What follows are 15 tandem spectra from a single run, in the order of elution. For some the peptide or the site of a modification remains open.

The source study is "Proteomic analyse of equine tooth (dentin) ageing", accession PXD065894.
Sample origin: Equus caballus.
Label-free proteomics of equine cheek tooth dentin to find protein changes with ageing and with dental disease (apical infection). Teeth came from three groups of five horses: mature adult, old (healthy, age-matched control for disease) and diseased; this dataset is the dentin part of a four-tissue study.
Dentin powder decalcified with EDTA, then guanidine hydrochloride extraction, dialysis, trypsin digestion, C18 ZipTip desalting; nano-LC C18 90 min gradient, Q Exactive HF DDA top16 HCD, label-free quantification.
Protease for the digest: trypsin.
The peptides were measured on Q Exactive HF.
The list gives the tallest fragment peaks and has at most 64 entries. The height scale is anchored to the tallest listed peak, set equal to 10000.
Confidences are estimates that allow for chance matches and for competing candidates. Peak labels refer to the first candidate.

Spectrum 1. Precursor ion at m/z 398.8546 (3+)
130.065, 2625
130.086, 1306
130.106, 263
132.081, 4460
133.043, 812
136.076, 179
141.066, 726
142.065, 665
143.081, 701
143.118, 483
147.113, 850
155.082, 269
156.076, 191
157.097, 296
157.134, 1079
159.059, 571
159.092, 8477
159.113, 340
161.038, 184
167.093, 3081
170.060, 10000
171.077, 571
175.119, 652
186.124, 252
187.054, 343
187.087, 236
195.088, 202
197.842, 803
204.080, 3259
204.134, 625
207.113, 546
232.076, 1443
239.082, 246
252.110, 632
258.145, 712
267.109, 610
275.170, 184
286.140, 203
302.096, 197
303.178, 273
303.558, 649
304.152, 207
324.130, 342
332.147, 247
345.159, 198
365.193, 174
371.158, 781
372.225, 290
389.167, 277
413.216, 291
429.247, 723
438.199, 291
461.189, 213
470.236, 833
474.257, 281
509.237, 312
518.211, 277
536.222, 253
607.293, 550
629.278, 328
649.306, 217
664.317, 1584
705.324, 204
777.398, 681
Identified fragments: 147.113 (y1); 470.236 (y3); 607.293 (y4); 304.152 (y4++); 664.317 (y5); 777.398 (y6); 130.086 (y1-NH3); 258.145 (y2-H2O); 345.159 (int. C(cam)AI); 389.167 (int. GHH(cam)); 461.189 (int. HH(cam)E); 518.211 (int. GHH(cam)E); 133.043 (imm. C(cam)); 159.092 (imm. W)
Candidates, best first: {"WC(cam)AIGHH(cam)EK": 0.35, "WC(cam)AIGH(cam)HEK": 0.35}
Measured neutral mass: 1193.542 Da

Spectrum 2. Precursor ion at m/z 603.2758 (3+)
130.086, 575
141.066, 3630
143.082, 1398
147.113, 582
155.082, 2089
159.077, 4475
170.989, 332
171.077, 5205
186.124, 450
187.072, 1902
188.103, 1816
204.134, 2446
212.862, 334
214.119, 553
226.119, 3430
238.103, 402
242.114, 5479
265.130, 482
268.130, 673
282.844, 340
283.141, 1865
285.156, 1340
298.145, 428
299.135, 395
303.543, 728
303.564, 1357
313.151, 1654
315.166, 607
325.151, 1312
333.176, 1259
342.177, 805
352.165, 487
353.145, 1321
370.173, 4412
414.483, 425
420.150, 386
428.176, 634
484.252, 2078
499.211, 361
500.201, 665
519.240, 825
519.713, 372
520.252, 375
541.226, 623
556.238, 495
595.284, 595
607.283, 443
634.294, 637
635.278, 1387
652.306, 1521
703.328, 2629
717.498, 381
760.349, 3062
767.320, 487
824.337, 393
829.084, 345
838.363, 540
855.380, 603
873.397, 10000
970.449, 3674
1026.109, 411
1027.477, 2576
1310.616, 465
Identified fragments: 147.113 (y1); 204.134 (y2); 333.176 (y3); 519.240 (y5); 703.328 (y7); 352.165 (y7++); 760.349 (y8); 873.397 (y9); 970.449 (y10); 1027.477 (y11); 155.082 (b2); 242.114 (b3); 299.135 (b4); 838.363 (b10); 130.086 (y1-NH3); 186.124 (y2-H2O); 315.166 (y3-H2O); 855.380 (y9-H2O); 214.119 (a3); 143.082 (int. GP(ox)-CO); 159.077 (int. GE-CO); 171.077 (int. GP(ox)); 187.072 (int. GE); 268.130 (int. GPP(ox)); 283.141 (int. QGP); 325.151 (int. GPP(ox)G); 370.173 (int. QGPS); 500.201 (int. P(ox)AGEE); 541.226 (int. P(ox)GP(ox)AGE)
Candidates, best first: {"GPSGP(ox)QGPSGPP(ox)GP(ox)AGEEGK": 0.35, "GPSGPQGP(ox)SGPP(ox)GP(ox)AGEEGK": 0.35}
Measured neutral mass: 1806.806 Da

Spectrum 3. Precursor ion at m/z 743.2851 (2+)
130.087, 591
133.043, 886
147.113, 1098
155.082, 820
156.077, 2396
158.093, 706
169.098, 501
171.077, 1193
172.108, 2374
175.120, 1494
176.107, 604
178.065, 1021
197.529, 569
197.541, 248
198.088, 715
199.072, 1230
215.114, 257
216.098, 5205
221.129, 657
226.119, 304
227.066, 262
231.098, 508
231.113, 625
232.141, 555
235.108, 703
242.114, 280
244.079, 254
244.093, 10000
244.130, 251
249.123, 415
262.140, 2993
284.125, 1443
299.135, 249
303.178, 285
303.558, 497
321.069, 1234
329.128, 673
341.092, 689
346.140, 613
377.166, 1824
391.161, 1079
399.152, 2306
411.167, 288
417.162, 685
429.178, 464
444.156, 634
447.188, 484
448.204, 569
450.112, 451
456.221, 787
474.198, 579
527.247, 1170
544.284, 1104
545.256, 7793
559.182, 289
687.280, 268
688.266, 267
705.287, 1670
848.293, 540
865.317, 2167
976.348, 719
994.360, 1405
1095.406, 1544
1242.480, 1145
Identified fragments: 147.113 (y1); 262.140 (y2); 377.166 (y3); 448.204 (y4); 545.256 (y5); 705.287 (y6); 865.317 (y7); 994.360 (y8); 1095.406 (y9); 1242.480 (y10); 244.093 (b2); 391.161 (b3); 130.087 (y1-NH3); 244.130 (y2-H2O); 527.247 (y5-H2O); 687.280 (y6-H2O); 688.266 (y6-NH3); 848.293 (y7-NH3); 976.348 (y8-H2O); 474.198 (b4-H2O); 216.098 (a2); 169.098 (int. PA); 221.129 (int. FT-CO); 231.098 (int. TE); 231.113 (int. FT-H2O); 249.123 (int. FT); 284.125 (int. PAD); 321.069 (int. C(cam)C(cam)); 329.128 (int. C(cam)PA); 399.152 (int. PADD); 444.156 (int. C(cam)PAD); 450.112 (int. EC(cam)C(cam)); 133.043 (imm. C(cam))
Candidates, best first: {"(cam)-ADFTEC(cam)C(cam)PADDK": 0.70}
Measured neutral mass: 1484.556 Da

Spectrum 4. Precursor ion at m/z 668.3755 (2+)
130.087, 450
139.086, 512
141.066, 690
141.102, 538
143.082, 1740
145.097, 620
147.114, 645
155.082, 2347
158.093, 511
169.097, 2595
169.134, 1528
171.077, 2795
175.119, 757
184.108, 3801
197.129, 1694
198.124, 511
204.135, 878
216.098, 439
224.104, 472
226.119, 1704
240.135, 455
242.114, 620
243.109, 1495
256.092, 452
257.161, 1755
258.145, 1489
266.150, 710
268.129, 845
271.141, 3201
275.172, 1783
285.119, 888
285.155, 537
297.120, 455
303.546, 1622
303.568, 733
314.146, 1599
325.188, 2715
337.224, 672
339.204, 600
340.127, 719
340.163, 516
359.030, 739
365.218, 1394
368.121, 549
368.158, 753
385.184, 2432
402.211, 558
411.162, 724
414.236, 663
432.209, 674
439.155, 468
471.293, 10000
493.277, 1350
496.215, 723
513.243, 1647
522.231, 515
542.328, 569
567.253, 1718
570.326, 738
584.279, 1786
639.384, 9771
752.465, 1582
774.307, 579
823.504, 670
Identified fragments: 147.114 (y1); 275.172 (y2); 471.293 (y4); 542.328 (y5); 639.384 (y6); 752.465 (y7); 823.504 (y8); 271.141 (b2); 385.184 (b3); 513.243 (b4); 584.279 (b5); 130.087 (y1-NH3); 257.161 (y2-H2O); 258.145 (y2-NH3); 368.158 (b3-NH3); 496.215 (b4-NH3); 567.253 (b5-NH3); 141.102 (int. PA-CO); 169.097 (int. PA); 169.134 (int. PV-CO); 197.129 (int. PV); 243.109 (int. NQ); 266.150 (int. PAP); 314.146 (int. NQA); 325.188 (int. PVQ); 365.218 (int. PAPV); 493.277 (int. PAPVQ)
Candidates, best first: {"(cam)-VNNQALPAPVQK": 0.75}
Measured neutral mass: 1334.736 Da

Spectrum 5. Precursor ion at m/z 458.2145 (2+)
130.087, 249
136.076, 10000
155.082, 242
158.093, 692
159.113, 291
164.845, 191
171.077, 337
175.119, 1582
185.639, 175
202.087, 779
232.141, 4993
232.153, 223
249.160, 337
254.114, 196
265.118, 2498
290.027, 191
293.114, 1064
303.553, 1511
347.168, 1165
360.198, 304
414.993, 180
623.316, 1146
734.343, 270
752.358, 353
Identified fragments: 175.119 (y1); 232.141 (y2); 347.168 (y3); 623.316 (y5); 752.358 (y6); 293.114 (b2); 158.093 (y1-NH3); 734.343 (y6-H2O); 265.118 (a2); 136.076 (imm. Y)
Candidates, best first: {"YEYLN(deam)GR": 0.99}
Modified residues: deamidation on N5
Error: +1.1 ppm
Explained intensity: 82%
Organism: Equus caballus
Measured neutral mass: 914.414 Da

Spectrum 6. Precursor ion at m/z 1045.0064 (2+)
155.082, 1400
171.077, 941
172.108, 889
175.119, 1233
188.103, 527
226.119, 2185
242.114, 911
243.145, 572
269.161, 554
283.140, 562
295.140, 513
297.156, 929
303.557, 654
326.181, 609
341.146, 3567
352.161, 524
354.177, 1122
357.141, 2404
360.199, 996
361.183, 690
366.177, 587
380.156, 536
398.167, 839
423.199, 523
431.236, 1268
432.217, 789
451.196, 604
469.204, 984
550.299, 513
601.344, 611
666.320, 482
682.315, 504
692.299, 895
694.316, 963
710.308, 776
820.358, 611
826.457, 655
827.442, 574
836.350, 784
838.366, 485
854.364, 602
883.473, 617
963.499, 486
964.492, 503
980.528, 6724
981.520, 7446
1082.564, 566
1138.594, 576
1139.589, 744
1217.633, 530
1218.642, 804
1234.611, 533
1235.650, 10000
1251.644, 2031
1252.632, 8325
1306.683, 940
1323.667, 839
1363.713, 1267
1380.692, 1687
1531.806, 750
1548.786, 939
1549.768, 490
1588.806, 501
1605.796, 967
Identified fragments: 175.119 (y1); 360.199 (y3); 431.236 (y4); 601.344 (y6); 826.457 (y8); 883.473 (y9); 980.528 (y10); 1138.594 (y12); 1235.650 (y13); 1306.683 (y14); 1363.713 (y15); 1531.806 (y17); 1588.806 (y18); 854.364 (b11); 963.499 (y10-NH3); 1217.633 (y13-H2O); 1218.642 (y13-NH3); 836.350 (b11-H2O); 226.119 (int. GPA); 242.114 (int. P(ox)GA); 283.140 (int. GPQ); 297.156 (int. PAGA); 341.146 (int. ADGP); 357.141 (int. P(ox)GAD); 550.299 (int. PGPQGI); 1139.589 (y12 isotope)
Candidates, best first: {"GSP(ox)GADGPAGAPGTPGPQGIAGQR": 0.45}
Measured neutral mass: 2087.998 Da

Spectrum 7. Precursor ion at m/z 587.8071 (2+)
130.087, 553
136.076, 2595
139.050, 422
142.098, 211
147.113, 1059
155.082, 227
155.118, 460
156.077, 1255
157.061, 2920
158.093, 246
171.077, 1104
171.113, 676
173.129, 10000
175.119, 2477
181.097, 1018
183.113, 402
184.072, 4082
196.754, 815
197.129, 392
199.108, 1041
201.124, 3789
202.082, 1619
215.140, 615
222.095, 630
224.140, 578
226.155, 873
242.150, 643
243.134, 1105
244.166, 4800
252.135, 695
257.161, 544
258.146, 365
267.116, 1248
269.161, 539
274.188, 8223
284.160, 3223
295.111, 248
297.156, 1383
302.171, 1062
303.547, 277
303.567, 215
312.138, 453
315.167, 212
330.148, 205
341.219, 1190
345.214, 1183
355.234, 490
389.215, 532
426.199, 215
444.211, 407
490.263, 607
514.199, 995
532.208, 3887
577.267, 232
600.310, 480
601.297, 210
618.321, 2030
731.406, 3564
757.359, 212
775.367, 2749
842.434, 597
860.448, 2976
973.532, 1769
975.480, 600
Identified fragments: 175.119 (y1); 274.188 (y2); 389.215 (y3); 490.263 (y4); 618.321 (y5); 731.406 (y6); 860.448 (y7); 973.532 (y8); 202.082 (b2); 315.167 (b3); 444.211 (b4); 158.093 (y1-NH3); 257.161 (y2-NH3); 600.310 (y5-H2O); 601.297 (y5-NH3); 842.434 (y7-H2O); 184.072 (b2-H2O); 297.156 (b3-H2O); 426.199 (b4-H2O)
Candidates, best first: {"(cam)-GSLELQTDVR": 0.65}
Measured neutral mass: 1173.600 Da

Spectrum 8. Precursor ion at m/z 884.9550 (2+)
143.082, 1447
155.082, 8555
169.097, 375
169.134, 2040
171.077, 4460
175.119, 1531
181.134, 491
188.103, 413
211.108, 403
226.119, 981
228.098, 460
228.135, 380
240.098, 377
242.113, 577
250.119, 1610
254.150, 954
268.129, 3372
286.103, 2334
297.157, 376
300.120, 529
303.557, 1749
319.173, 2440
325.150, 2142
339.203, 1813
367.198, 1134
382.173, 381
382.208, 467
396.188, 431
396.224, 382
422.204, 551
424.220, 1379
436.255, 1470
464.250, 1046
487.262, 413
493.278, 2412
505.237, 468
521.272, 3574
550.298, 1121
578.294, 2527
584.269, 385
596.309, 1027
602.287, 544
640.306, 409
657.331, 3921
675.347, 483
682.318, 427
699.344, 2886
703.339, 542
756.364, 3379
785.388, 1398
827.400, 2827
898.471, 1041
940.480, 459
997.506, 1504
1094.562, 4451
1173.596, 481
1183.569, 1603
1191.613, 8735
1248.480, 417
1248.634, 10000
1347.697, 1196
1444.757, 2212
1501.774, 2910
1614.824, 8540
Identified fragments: 175.119 (y1); 319.173 (y3); 505.237 (y5); 602.287 (y6); 699.344 (y7); 756.364 (y8); 827.400 (y9); 940.480 (y10); 997.506 (y11); 1094.562 (y12); 1191.613 (y13); 596.309 (y13++); 1248.634 (y14); 1347.697 (y15); 1444.757 (y16); 1501.774 (y17); 1614.824 (y18); 155.082 (b2); 268.129 (b3); 325.150 (b4); 422.204 (b5); 521.272 (b6); 578.294 (b7); 675.347 (b8); 682.318 (y7-NH3); 1173.596 (y13-H2O); 250.119 (b3-H2O); 657.331 (b8-H2O); 297.157 (a4); 493.278 (a6); 550.298 (a7); 143.082 (int. P(ox)G-CO); 171.077 (int. P(ox)G); 211.108 (int. PP(ox)); 226.119 (int. AGP); 254.150 (int. GPV); 339.203 (int. PGLA); 367.198 (int. P(ox)GPV); 396.224 (int. PGLAG); 424.220 (int. P(ox)GPVG); 436.255 (int. PPGLA); 464.250 (int. PP(ox)GPV)
Candidates, best first: {"GPP(ox)GPVGPPGLAGPPGESGR": 0.90}
Modified residues: oxidation on P3
Error: +2.9 ppm
Explained intensity: 86%
Organism: Equus caballus
Measured neutral mass: 1767.895 Da

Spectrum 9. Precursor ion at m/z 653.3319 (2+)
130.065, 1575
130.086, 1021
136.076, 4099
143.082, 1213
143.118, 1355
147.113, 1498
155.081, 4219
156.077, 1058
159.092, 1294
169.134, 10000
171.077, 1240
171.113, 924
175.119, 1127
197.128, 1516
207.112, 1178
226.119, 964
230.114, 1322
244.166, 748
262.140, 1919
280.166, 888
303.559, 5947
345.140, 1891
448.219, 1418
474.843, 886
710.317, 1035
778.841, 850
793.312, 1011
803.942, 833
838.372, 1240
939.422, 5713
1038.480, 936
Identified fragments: 147.113 (y1); 262.140 (y2); 448.219 (y3); 710.317 (y5); 838.372 (y6); 939.422 (y7); 1038.480 (y8); 171.113 (b2); 130.086 (y1-NH3); 143.118 (a2); 345.140 (int. TQD); 159.092 (imm. W)
Candidates, best first: {"LGPVTQDFWDK": 0.99}
Modified residues: none
Error: +7.0 ppm
Explained intensity: 33%
Organism: Equus caballus
Measured neutral mass: 1304.649 Da
Termini: one end was not made by the enzyme

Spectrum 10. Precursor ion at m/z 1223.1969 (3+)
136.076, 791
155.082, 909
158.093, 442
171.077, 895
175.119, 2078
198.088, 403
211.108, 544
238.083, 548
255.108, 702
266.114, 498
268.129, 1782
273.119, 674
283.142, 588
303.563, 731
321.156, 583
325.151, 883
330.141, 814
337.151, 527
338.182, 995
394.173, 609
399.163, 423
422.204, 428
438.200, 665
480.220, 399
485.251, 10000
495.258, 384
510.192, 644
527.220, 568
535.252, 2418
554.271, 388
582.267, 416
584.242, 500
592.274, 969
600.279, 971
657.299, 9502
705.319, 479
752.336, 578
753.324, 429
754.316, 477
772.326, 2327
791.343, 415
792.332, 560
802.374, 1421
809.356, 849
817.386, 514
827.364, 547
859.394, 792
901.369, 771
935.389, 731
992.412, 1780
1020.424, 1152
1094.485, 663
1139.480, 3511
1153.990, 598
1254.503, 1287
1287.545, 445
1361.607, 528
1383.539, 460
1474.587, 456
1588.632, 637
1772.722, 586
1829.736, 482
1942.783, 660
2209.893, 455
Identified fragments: 175.119 (y1); 338.182 (y2); 485.251 (y3); 600.279 (y4); 657.299 (y5); 772.326 (y6); 935.389 (y7); 992.412 (y8); 1139.480 (y9); 1254.503 (y10); 1474.587 (y12); 1588.632 (y14); 1772.722 (y16); 1829.736 (y17); 1942.783 (y18); 1020.424 (y19++); 2209.893 (y21); 1153.990 (y22++); 1287.545 (y25++); 273.119 (b3); 330.141 (b4); 827.364 (b10); 1094.485 (b13); 1361.607 (b16); 158.093 (y1-NH3); 321.156 (y2-NH3); 582.267 (y4-H2O); 754.316 (y6-H2O); 255.108 (b3-H2O); 399.163 (b5-H2O); 527.220 (b6-H2O); 584.242 (b7-H2O); 752.336 (b9-H2O); 809.356 (b10-H2O); 155.082 (int. GP); 171.077 (int. P(ox)G); 211.108 (int. PP(ox)); 268.129 (int. GPP(ox)); 283.142 (int. QGP); 325.151 (int. GPP(ox)G); 438.200 (int. P(ox)GPP(ox)G); 535.252 (int. PP(ox)GPP(ox)G); 136.076 (imm. Y)
Candidates, best first: {"GSQGSQGPAGPP(ox)GPP(ox)GPP(ox)GPP(ox)GPSGGGYDFGYDGDFYR": 0.70}
Measured neutral mass: 3666.569 Da

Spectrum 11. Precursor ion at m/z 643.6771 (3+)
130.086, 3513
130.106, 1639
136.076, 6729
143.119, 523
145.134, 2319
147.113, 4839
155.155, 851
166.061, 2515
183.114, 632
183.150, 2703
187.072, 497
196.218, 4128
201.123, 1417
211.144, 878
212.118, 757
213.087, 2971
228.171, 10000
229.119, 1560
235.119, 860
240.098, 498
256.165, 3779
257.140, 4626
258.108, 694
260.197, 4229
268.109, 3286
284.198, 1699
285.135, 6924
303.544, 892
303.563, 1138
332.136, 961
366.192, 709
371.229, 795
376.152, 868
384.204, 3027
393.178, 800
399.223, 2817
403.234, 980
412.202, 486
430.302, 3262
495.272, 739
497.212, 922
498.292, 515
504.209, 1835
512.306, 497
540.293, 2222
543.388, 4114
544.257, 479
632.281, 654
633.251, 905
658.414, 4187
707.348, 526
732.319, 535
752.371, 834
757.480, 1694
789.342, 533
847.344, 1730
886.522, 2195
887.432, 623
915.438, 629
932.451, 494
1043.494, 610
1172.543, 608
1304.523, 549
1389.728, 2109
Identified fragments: 147.113 (y1); 260.197 (y2); 430.302 (y4); 543.388 (y5); 658.414 (y6); 757.480 (y7); 886.522 (y8); 1389.728 (y12); 256.165 (b2); 403.234 (b3); 540.293 (b4); 752.371 (b6); 915.438 (b7); 1043.494 (b8); 1172.543 (b9); 130.086 (y1-NH3); 228.171 (a2); 201.123 (int. EV-CO); 213.087 (int. PD); 229.119 (int. EV); 235.119 (int. HP); 240.098 (int. QE-H2O); 257.140 (int. FH-CO); 258.108 (int. QE); 284.198 (int. IGL); 285.135 (int. FH); 376.152 (int. PDY); 384.204 (int. VFH); 399.223 (int. DIGL); 497.212 (int. FHPD); 504.209 (int. PDYQ); 633.251 (int. PDYQE); 732.319 (int. PDYQEV); 136.076 (imm. Y)
Candidates, best first: {"(cam)-VVFHPDYQEVDIGLIK": 0.70}
Measured neutral mass: 1928.009 Da

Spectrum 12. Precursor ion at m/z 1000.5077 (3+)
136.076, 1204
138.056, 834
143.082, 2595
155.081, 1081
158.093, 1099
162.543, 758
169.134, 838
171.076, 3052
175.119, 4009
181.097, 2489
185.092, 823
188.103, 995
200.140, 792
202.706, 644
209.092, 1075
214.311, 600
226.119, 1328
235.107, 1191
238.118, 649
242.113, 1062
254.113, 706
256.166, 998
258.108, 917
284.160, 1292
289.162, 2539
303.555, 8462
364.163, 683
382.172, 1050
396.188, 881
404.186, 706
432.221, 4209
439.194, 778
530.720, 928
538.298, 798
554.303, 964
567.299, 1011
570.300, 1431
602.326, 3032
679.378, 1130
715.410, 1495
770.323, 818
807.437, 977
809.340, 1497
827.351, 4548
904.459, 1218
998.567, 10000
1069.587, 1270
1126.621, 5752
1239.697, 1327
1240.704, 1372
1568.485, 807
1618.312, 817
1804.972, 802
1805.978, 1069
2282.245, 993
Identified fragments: 175.119 (y1); 432.221 (y4); 602.326 (y6); 715.410 (y7); 998.567 (y10); 1069.587 (y11); 1126.621 (y12); 1239.697 (y13); 1804.972 (y19); 155.081 (b2); 242.113 (b3); 770.323 (b9); 827.351 (b10); 158.093 (y1-NH3); 809.340 (b10-H2O); 143.082 (int. P(ox)G-CO); 171.076 (int. P(ox)G); 185.092 (int. PS); 226.119 (int. PQ); 258.108 (int. P(ox)GS); 284.160 (int. P(ox)GI); 396.188 (int. P(ox)GPQ); 1240.704 (y13 isotope); 1805.978 (y19 isotope)
Candidates, best first: {"GPSGEP(ox)GTAGPP(ox)GTP(ox)GPQGLLGAP(ox)GILGLP(ox)GSR": 0.30}
Measured neutral mass: 2998.501 Da

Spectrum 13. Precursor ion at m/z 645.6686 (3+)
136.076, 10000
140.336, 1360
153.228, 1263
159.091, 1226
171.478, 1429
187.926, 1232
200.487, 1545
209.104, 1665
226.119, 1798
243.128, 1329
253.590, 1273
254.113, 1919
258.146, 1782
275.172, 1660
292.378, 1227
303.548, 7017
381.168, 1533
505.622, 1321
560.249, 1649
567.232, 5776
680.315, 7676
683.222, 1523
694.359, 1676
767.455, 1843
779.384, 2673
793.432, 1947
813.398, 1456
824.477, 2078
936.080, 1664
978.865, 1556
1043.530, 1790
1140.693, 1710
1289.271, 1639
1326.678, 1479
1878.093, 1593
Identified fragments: 275.172 (y3); 694.359 (y7); 793.432 (y8); 1043.530 (y10); 381.168 (b2); 567.232 (b4); 680.315 (b5); 779.384 (b6); 258.146 (y3-NH3); 209.104 (int. HA); 226.119 (int. PQ); 136.076 (imm. Y); 159.091 (imm. W)
Candidates, best first: {"(cam)-HWADLVLSYVGPQHAGK": 0.45, "H(cam)WADLVLSYVGPQHAGK": 0.25}
Measured neutral mass: 1933.984 Da

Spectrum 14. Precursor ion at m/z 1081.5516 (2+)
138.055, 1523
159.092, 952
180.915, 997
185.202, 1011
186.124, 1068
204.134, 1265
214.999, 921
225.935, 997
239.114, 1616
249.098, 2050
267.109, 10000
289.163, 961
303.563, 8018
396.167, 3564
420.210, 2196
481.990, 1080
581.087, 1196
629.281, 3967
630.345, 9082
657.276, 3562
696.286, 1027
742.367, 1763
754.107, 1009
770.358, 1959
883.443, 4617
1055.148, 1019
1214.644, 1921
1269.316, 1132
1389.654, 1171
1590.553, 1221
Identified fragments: 204.134 (y2); 420.210 (y4); 630.345 (y6); 267.109 (b2); 657.276 (b5); 770.358 (b6); 883.443 (b7); 186.124 (y2-H2O); 1214.644 (y12-CH4SO); 249.098 (b2-H2O); 396.167 (b3-H2O); 239.114 (a2); 629.281 (a5); 742.367 (a6); 159.092 (imm. W)
Candidates, best first: {"HEFGWILPTVM(ox)GFPLSEGK selected as M+1": 0.75, "HEFGWILP(ox)TVMGFPLSEGK selected as M+1": 0.15}
Organism: Equus caballus
Measured neutral mass: 2161.089 Da (M+1 peak)

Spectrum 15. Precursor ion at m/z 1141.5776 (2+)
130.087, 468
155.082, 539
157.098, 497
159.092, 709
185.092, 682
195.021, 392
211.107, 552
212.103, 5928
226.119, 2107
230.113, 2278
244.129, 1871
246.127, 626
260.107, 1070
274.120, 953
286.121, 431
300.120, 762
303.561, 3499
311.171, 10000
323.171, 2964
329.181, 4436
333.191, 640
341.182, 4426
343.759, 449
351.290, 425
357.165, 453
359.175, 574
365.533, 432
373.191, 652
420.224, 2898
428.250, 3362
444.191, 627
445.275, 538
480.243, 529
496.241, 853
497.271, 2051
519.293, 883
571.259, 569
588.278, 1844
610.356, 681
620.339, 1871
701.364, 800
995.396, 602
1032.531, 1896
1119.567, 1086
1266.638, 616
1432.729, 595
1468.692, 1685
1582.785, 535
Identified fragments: 333.191 (y2); 420.224 (y3); 519.293 (y4); 620.339 (y5); 1032.531 (y9); 1119.567 (y10); 1266.638 (y11); 1468.692 (y13); 230.113 (b2); 329.181 (b3); 428.250 (b4); 588.278 (b5); 701.364 (b6); 130.087 (y1-NH3); 212.103 (b2-H2O); 311.171 (b3-H2O); 157.098 (int. SP-CO); 185.092 (int. SP); 246.127 (int. C(cam)L-CO); 260.107 (int. VC(cam)); 274.120 (int. C(cam)L); 300.120 (int. PSD); 359.175 (int. VVC(cam)); 373.191 (int. VC(cam)L); 159.092 (imm. W)
Candidates, best first: {"(cam)-ATVVC(cam)LISDFSPSDLTVSWK": 0.75}
Measured neutral mass: 2281.141 Da